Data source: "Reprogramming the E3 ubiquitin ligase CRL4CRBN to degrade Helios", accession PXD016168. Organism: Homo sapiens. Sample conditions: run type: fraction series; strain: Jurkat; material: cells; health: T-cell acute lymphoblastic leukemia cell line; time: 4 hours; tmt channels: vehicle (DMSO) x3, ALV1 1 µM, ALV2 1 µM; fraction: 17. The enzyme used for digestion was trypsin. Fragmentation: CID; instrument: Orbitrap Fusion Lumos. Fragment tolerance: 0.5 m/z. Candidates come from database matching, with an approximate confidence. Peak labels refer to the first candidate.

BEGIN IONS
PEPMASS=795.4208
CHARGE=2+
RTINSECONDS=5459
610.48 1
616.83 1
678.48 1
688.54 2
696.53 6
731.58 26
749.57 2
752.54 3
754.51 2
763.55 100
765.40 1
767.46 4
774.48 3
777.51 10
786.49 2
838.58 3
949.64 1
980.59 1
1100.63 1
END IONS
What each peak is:
610.48	y3
838.58	y5
752.54	b4
980.59	b6
Call: [TMT6plex]-M[Oxidation]IFDVESM[Oxidation]K[TMT6plex]
How sure: strong
Modifications: a TMT 6/10/11-plex tag on the N-terminus, oxidation on M1, oxidation on M8 and a TMT 6/10/11-plex tag on K9
Chemical formula: C64[13C]8H118N12[15N]2O21S2
Intensity explained: 5%
Backbone bonds with an ion: 2 of 8
Protein match: Poly [ADP-ribose] polymerase 1 (PARP1, P09874)
Location: 675-683
Species: Homo sapiens
Neutral mass: 1588.827 Da
Order not fixed by the main ion series: M1-D4, V5-E6, S7-K9